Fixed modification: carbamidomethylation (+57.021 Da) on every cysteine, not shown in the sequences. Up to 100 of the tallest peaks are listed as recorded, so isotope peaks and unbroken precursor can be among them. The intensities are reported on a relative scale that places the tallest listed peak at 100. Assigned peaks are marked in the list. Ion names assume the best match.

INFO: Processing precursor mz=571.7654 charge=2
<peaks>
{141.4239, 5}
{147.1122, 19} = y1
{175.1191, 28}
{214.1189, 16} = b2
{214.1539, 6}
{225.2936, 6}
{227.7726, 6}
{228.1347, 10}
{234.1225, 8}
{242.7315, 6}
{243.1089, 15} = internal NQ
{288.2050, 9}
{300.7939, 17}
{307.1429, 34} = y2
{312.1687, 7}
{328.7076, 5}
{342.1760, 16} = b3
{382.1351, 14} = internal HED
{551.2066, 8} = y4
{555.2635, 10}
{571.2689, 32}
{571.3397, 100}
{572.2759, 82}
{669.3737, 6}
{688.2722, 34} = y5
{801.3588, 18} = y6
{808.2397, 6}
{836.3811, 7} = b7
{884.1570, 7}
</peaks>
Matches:
  VNQIHEDCK	firm
PTMs: only the fixed ones; Backbone bonds with an ion: 6 of 8; Taxon: Rattus norvegicus; Specificity: one end was not made by the enzyme

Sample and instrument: Sample from Rattus norvegicus. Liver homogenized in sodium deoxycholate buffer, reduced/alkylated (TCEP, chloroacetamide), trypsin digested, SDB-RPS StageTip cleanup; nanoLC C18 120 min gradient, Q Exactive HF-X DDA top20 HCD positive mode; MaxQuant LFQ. Recorded for this sample: strain: Sprague-Dawley; material: liver; treatment: disulfiram; dose: 100 mg/kg body weight; medium: standard diet; time: 12 weeks. enzyme=trypsin. The fragments were produced by HCD.